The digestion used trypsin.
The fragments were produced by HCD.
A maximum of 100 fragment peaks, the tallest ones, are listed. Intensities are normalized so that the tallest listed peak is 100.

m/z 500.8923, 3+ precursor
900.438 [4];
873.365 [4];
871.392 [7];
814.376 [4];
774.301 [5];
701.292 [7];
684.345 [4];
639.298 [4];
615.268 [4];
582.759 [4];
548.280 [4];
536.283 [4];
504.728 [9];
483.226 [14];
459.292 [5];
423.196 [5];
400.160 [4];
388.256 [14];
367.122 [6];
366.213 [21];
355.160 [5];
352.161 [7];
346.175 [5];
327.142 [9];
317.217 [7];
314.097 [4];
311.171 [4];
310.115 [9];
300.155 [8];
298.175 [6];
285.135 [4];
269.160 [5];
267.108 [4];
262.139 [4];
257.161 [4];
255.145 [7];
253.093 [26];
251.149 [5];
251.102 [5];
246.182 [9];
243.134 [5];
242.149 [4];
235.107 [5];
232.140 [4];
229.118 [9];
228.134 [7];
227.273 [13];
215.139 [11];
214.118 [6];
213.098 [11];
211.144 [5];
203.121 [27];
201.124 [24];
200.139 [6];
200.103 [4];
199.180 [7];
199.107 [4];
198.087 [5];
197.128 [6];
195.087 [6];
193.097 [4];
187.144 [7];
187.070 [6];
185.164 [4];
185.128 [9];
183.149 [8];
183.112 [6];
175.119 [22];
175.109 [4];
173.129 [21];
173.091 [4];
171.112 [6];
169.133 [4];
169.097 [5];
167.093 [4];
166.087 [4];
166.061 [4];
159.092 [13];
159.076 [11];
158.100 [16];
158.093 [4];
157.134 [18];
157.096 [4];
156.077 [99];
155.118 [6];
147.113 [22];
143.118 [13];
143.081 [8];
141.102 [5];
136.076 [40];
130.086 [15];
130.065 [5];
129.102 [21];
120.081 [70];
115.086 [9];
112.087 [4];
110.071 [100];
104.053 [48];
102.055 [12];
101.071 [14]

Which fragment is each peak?
m/z 156.077: y1 +H
m/z 269.160: y2 +L
m/z 366.213: y3 +P
m/z 814.376: y6 +WMM
m/z 871.392: y7 +G
m/z 504.728: y8^2 +H
m/z 873.365: b7
m/z 251.149: y2-H2O
m/z 203.121: a2
m/z 400.160: DFH internal
m/z 104.053: imm M
m/z 110.071: imm H
m/z 120.081: imm F
m/z 159.092: imm W

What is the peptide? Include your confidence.
MVDFHGWMMPLH
Confidence: 99%

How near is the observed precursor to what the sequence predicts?
The error is +2.6 ppm, given a calculated m/z of 500.8910.

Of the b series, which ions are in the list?
b7.